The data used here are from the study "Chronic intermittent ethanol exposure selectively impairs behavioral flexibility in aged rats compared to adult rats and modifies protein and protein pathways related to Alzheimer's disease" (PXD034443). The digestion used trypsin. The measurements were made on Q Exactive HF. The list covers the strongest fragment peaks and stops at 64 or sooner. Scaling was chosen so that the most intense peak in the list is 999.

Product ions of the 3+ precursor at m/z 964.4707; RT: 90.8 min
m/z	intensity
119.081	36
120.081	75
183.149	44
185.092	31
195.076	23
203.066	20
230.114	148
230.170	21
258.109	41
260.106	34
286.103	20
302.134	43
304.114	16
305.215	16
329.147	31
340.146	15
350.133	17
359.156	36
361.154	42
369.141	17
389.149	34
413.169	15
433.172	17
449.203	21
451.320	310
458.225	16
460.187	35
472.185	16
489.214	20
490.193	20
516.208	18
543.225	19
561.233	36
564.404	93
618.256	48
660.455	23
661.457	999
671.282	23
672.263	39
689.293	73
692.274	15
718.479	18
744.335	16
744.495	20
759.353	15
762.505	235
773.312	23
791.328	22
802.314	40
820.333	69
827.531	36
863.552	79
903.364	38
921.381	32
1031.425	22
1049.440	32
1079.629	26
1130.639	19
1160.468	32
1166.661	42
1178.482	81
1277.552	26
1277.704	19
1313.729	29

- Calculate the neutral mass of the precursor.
  Subtract 1.00728 from the m/z and multiply the result by 3: 2890.390 Da.

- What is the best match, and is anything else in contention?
  TQMQEAMTQEVSDVFSDTTTPIK[TMTpro]
Assignment confidence: 99%

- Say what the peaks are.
  - 451.320: y1
- 564.404: y2
- 661.457: y3
- 762.505: y4
- 863.552: y5
- 1079.629: y7
- 1166.661: y8
- 1313.729: y9
- 230.114: b2
- 361.154: b3
- 489.214: b4
- 618.256: b5
- 689.293: b6
- 820.333: b7
- 921.381: b8
- 1049.440: b9
- 1178.482: b10
- 1277.552: b11
- 744.495: y4-H2O
- 472.185: b4-NH3
- 671.282: b6-H2O
- 672.263: b6-NH3
- 903.364: b8-H2O
- 1031.425: b9-H2O
- 1160.468: b10-H2O
- 203.066: internal SD
- 258.109: internal QE
- 260.106: internal QM
- 286.103: internal SDT-H2O
- 302.134: internal VSD
- 304.114: internal SDT
- 329.147: internal QEA
- 350.133: internal FSD
- 359.156: internal TQE
- 389.149: internal MQE
- 433.172: internal EAMT
- 449.203: internal SDVF
- 458.225: internal TQEV
- 460.187: internal MQEA
- 490.193: internal MTQE
- 120.081: imm F
- 305.215: intact tag

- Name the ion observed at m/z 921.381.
  m/z 921.381 is identified as b8, representing the first 8 residues (TQMQEAMT), charge 1+.

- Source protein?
  Vinculin (Vcl, P85972), residues 585 to 607.